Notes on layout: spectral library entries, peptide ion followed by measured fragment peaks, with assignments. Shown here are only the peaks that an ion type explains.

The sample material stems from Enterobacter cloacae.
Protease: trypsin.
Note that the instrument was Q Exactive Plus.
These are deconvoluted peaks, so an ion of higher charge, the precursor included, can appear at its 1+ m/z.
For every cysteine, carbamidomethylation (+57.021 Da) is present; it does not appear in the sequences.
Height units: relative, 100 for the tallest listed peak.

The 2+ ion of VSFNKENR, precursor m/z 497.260
mz 894.44 intens 100 (y7);
mz 877.41 intens 15 (y7-NH3);
mz 807.41 intens 59 (y6);
mz 790.39 intens 8 (y6-NH3);
mz 660.34 intens 49 (y5);
mz 643.32 intens 6 (y5-NH3);
mz 546.30 intens 19 (y4);
mz 488.26 intens 6 (precursor-H2O++);
mz 438.72 intens 6 (y7-H2O++);
mz 418.21 intens 15 (y3);
mz 322.16 intens 2 (y5-NH3++);
mz 316.17 intens 2 (b3-H2O);
mz 289.16 intens 16 (y2);
mz 273.65 intens 2 (y4++);
mz 272.14 intens 2 (y2-NH3);
mz 262.12 intens 2 (int. FN);
mz 243.14 intens 3 (int. NK);
mz 235.11 intens 4 (int. SF);
mz 207.11 intens 14 (int. SF-CO);
mz 187.11 intens 12 (b2);
mz 175.12 intens 10 (y1);
mz 169.10 intens 2 (b2-H2O);
mz 159.11 intens 13 (a2);
mz 158.09 intens 2 (y1-NH3);
mz 120.08 intens 36 (F immonium);
mz 112.09 intens 2 (R-NH3 immonium);
mz 87.06 intens 4 (N immonium);
mz 84.08 intens 8 (K-NH3 immonium);
mz 72.08 intens 40 (V immonium)
Chance of being right: 99%

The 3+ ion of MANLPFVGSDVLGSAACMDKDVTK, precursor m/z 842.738
mz 2097.01 intens 100 (y20);
mz 2079.00 intens 9 (y20-H2O);
mz 1999.97 intens 10 (y19);
mz 1852.88 intens 20 (y18);
mz 1753.82 intens 26 (y17);
mz 1609.76 intens 3 (y15);
mz 1494.73 intens 7 (y14);
mz 1395.67 intens 16 (y13);
mz 1282.58 intens 33 (y12);
mz 1225.55 intens 4 (y11);
mz 1138.52 intens 3 (y10);
mz 1067.49 intens 8 (y9);
mz 996.46 intens 6 (y8);
mz 705.38 intens 3 (y6);
mz 603.28 intens 10 (int. PFVGSD);
mz 590.35 intens 6 (y5);
mz 430.21 intens 7 (b4);
mz 402.22 intens 12 (a4);
mz 359.16 intens 3 (int. DKD);
mz 347.23 intens 3 (y3);
mz 344.20 intens 6 (int. PFV);
mz 317.13 intens 60 (b3);
mz 299.17 intens 5 (int. ANL);
mz 248.16 intens 4 (y2);
mz 245.13 intens 13 (int. PF);
mz 228.14 intens 3 (int. NL);
mz 217.13 intens 7 (int. PF-CO);
mz 211.14 intens 5 (int. LP);
mz 203.09 intens 10 (b2);
mz 200.14 intens 6 (int. NL-CO);
mz 186.09 intens 4 (int. AN);
mz 183.15 intens 5 (int. LP-CO);
mz 175.09 intens 6 (a2)
Chance of being right: 99%

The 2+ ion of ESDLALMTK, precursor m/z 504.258
mz 878.47 intens 5 (y8);
mz 861.45 intens 3 (y8-NH3);
mz 791.43 intens 15 (y7);
mz 676.41 intens 11 (y6);
mz 563.32 intens 58 (y5);
mz 545.31 intens 3 (y5-H2O);
mz 498.22 intens 11 (b5-H2O);
mz 492.29 intens 33 (y4);
mz 427.18 intens 16 (b4-H2O);
mz 417.22 intens 3 (int. ALMT);
mz 413.24 intens 3 (int. DLAL);
mz 379.20 intens 31 (y3);
mz 361.19 intens 2 (y3-H2O);
mz 332.11 intens 3 (b3);
mz 316.17 intens 2 (int. ALM);
mz 314.10 intens 9 (b3-H2O);
mz 300.16 intens 4 (int. DLA);
mz 248.16 intens 33 (y2);
mz 233.10 intens 3 (int. MT);
mz 230.15 intens 7 (y2-H2O);
mz 229.12 intens 4 (int. DL);
mz 217.08 intens 4 (b2);
mz 201.12 intens 10 (int. DL-CO);
mz 199.07 intens 10 (b2-H2O);
mz 189.09 intens 9 (a2);
mz 185.13 intens 13 (int. LA);
mz 157.13 intens 9 (int. LA-CO);
mz 147.11 intens 19 (y1);
mz 130.09 intens 6 (y1-NH3);
mz 129.10 intens 18 (y1-H2O);
mz 104.05 intens 4 (M immonium);
mz 102.06 intens 15 (a1);
mz 88.04 intens 14 (D immonium);
mz 86.10 intens 100 (L/I immonium);
mz 84.08 intens 8 (K-NH3 immonium);
mz 84.05 intens 12 (E-H2O immonium)
Chance of being right: 99%